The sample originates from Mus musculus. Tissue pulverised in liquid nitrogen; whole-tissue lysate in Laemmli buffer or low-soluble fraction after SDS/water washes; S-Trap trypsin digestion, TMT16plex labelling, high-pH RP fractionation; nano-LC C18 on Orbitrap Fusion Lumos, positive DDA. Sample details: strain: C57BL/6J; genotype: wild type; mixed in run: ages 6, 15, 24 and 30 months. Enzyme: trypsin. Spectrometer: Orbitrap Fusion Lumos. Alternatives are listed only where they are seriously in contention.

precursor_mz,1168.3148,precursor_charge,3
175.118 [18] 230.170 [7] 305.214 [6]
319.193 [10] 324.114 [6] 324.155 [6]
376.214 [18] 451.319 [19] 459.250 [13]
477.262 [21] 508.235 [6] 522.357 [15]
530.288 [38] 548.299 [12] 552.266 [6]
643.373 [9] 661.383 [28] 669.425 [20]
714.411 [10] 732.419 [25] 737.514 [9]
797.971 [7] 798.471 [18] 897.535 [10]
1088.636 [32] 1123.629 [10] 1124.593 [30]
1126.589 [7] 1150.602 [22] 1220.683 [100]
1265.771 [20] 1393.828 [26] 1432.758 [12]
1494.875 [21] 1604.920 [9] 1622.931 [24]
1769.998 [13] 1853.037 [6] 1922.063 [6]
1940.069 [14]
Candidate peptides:
  [TMTpro]-K[TMTpro]GLTEQQTQFTSLPDPPEVEFAK[TMTpro] (near certain, 99%)
Chemical formula: C140[13C]21H255N31[15N]6O48
Calculated mass: 3501.9177 Da
Precursor error: +1.4 ppm
Explained intensity: 53%
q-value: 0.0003
Neutral mass: 3501.923 Da
Peak identities: 1220.683 y8; 1393.828 b7; 1622.931 b9; 1494.875 b8; 1265.771 b6; 669.425 y3; 451.319 y1; 798.471 y4; 522.357 y2; 1940.069 b12-H2O; 1769.998 b10; 1432.758 y10; 1123.629 y7; 897.535 y5; 1604.920 b9-H2O; 737.514 b1; 552.266 internal-PPEVE; 324.155 internal-PPE; 1853.037 b11-H2O; 305.214 whole tag